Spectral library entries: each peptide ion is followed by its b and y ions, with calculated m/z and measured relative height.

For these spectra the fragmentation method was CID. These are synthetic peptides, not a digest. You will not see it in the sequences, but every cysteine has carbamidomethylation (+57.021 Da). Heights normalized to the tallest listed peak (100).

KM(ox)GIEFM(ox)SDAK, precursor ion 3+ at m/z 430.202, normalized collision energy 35
- 147.113|8 = y1
- 167.083|2 = b3++
- 210.608|3 = y4++
- 218.150|26 = y2
- 223.625|1 = b4++
- 276.138|5 = b2
- 284.126|19 = y5++
- 288.147|26 = b5++
- 333.159|10 = b3
- 357.660|100 = y6++
- 361.681|21 = b6++
- 420.209|86 = y4
- 422.181|12 = y7++
- 435.198|3 = b7++
- 446.243|29 = b4
- 478.714|3 = b8++
- 478.723|4 = y8++
- 507.234|7 = y9++
- 536.228|36 = b9++
- 567.244|48 = y5
- 571.746|8 = b10++
- 575.286|62 = b5
- 580.752|3 = y10++
- 714.313|45 = y6
- 722.354|13 = b6
- 843.355|1 = y7

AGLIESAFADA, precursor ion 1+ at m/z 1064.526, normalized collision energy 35
- 484.277|5 = b5
- 494.225|1 = y5
- 571.309|5 = b6
- 581.257|6 = y6
- 642.346|31 = b7
- 710.299|8 = y7
- 789.414|50 = b8
- 823.383|3 = y8
- 860.451|66 = b9
- 936.467|1 = y9
- 975.478|100 = b10

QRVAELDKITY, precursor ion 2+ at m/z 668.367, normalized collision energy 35
- 283.129|14 = y2
- 285.167|3 = b2
- 384.235|2 = b3
- 396.213|5 = y3
- 406.717|1 = b7++
- 441.234|3 = y7++
- 455.272|6 = b4
- 470.764|13 = b8++
- 524.308|14 = y4
- 527.306|100 = b9++
- 577.830|84 = b10++
- 584.315|15 = b5
- 604.338|3 = y10++
- 639.335|6 = y5
- 697.399|17 = b6
- 752.419|5 = y6
- 812.426|32 = b7
- 940.521|24 = b8
- 1051.567|2 = y9
- 1053.605|17 = b9
- 1154.653|4 = b10

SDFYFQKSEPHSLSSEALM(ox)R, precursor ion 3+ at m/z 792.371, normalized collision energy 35
- 322.154|4 = y2
- 350.135|10 = b3
- 435.238|4 = y3
- 506.276|10 = y4
- 513.198|6 = b4
- 573.782|9 = y10++
- 615.277|2 = b10++
- 622.309|100 = y11++
- 635.318|5 = y5
- 660.266|9 = b5
- 683.807|21 = b11++
- 686.830|1 = y12++
- 722.350|17 = y6
- 727.323|27 = b12++
- 730.346|16 = y13++
- 783.865|13 = b13++
- 809.382|28 = y7
- 827.381|9 = b14++
- 858.423|16 = y15++
- 870.897|1 = b15++
- 916.420|2 = b7
- 922.466|18 = y8
- 931.957|46 = y16++
- 935.418|10 = b16++
- 970.937|2 = b17++
- 1003.452|5 = b8
- 1009.498|30 = y9
- 1013.489|18 = y17++
- 1027.479|2 = b18++
- 1087.023|5 = y18++
- 1100.996|4 = b19++
- 1132.495|56 = b9
- 1146.557|2 = y10
- 1229.547|1 = b10
- 1243.610|4 = y11

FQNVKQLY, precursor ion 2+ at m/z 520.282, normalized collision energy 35
- 182.081|45 = y1
- 276.134|34 = b2
- 295.165|12 = y2
- 373.203|5 = b6++
- 382.719|1 = y6++
- 390.177|9 = b3
- 423.224|4 = y3
- 429.745|58 = b7++
- 446.748|5 = y7++
- 489.246|40 = b4
- 551.319|27 = y4
- 617.341|4 = b5
- 650.387|9 = y5
- 745.399|26 = b6
- 764.430|63 = y6
- 858.483|100 = b7

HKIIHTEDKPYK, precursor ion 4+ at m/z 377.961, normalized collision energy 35
- 147.113|9 = y1
- 155.592|2 = y2++
- 204.118|47 = y3++
- 244.150|4 = b6+++
- 246.668|4 = b4++
- 260.469|4 = y6+++
- 266.161|9 = b2
- 268.166|26 = y4++
- 294.152|2 = y7+++
- 310.176|17 = y2
- 315.198|77 = b5++
- 325.679|100 = y5++
- 339.838|15 = y8+++
- 365.722|17 = b6++
- 368.205|9 = b9+++
- 390.200|4 = y6++
- 400.556|9 = b10+++
- 407.229|92 = y3
- 415.228|6 = y10+++
- 430.243|64 = b7++
- 440.724|47 = y7++
- 454.910|34 = b11+++
- 457.926|13 = y11+++
- 487.756|45 = b8++
- 492.329|23 = b4
- 509.254|15 = y8++
- 535.324|4 = y4
- 551.804|23 = b9++
- 565.796|2 = y9++
- 622.338|4 = y10++
- 629.388|4 = b5
- 650.351|6 = y5

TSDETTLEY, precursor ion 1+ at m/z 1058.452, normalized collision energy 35
- 433.157|6 = b4
- 525.255|4 = y4
- 534.204|6 = b5
- 626.303|4 = y5
- 635.252|9 = b6
- 748.336|53 = b7
- 870.373|1 = y7
- 877.379|100 = b8